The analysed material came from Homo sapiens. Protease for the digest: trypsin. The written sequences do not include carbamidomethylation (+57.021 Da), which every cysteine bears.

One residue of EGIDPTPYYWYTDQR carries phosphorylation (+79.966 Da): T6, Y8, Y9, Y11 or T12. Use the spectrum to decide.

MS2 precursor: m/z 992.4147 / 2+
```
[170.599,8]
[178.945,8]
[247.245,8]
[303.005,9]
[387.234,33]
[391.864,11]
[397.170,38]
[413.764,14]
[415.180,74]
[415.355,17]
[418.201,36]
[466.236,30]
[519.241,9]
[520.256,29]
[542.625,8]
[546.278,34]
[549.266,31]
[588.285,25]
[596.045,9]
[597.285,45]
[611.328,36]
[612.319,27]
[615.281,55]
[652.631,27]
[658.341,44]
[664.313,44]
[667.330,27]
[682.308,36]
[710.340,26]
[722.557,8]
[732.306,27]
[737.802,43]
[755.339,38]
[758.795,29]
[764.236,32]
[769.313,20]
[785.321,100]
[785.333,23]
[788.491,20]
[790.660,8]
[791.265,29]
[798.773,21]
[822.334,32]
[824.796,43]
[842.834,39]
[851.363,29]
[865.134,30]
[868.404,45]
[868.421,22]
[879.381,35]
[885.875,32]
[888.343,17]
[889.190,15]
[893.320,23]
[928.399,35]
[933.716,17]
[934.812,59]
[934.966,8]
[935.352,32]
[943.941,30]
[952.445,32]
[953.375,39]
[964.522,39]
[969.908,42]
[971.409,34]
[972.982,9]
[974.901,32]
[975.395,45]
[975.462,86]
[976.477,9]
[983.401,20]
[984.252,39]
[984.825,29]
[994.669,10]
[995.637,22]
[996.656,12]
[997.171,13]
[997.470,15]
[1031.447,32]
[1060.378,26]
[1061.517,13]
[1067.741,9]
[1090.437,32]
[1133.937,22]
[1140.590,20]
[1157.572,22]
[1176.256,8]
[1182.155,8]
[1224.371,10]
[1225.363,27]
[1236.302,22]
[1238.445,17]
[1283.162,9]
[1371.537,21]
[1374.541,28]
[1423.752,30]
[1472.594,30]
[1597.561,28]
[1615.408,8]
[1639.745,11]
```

Looking at b8 at 953.375 and y7 at 1031.447, the match is with Y8, not with Y9. Ion evidence (b7 at 710.340 and y9 at 1371.537) fits Y8, not T6. When tested against y5 at 682.308, y6 at 868.404 and b8 at 953.375, the placement at Y8 holds and the placement at Y11 does not. Y8 is the site: EGIDPTPY(+79.97)YWYTDQR.

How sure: probable, 95%
Matched peaks: 418.201 y3; 682.308 y5; 868.404 y6; 1031.447 y7; 1371.537 y9; 1472.594 y10; 785.321 y11^2; 842.834 y12^2; 415.180 b4; 710.340 b7; 953.375 b8; 664.313 y5-18; 851.363 y6-17; 397.170 b4-18; 935.352 b8-18; 983.401 parent-18^2